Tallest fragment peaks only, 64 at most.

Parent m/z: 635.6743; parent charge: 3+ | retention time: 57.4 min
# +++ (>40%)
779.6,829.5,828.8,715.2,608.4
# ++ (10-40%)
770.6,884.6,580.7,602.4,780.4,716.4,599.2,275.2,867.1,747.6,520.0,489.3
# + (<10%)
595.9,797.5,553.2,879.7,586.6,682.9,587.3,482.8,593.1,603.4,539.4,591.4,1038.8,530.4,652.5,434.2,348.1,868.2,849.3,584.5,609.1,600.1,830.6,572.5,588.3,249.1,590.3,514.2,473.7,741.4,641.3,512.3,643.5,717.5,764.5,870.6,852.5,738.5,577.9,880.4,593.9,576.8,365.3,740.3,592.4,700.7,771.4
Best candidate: M[+15.9949]TVEM[+15.9949]ENPLILLVDKK (very high)
Share of listed intensity explained: 53% | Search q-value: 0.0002 | Neutral mass: 1904.001 Da | Residues the ladder does not order: E4-M5, V13-D14
Peak identities:
  779.6 y13++
  828.8 y14++ or y7
  715.2 y12++ or y6
  770.6 y13-H2O++
  602.4 y5
  275.2 y2
  867.1 b7
  520.0 y9++ or y13+++
  489.3 y4
  595.9 b10++
  553.2 y14+++
  879.7 y15++
  586.6 y15+++ or b10-H2O++
  482.8 b8++
  603.4 y5 13C
  539.4 b9++
  1038.8 y9
  652.5 b11++
  348.1 b3
  868.2 b7 13C
  849.3 b7-H2O
  249.1 b2
  641.3 y11++
  576.8 y10++

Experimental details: Enzyme used for proteolysis: trypsin. For these measurements the instrument was LTQ Orbitrap XL ETD. Fragments were measured at unit resolution, so match them within 0.5 m/z.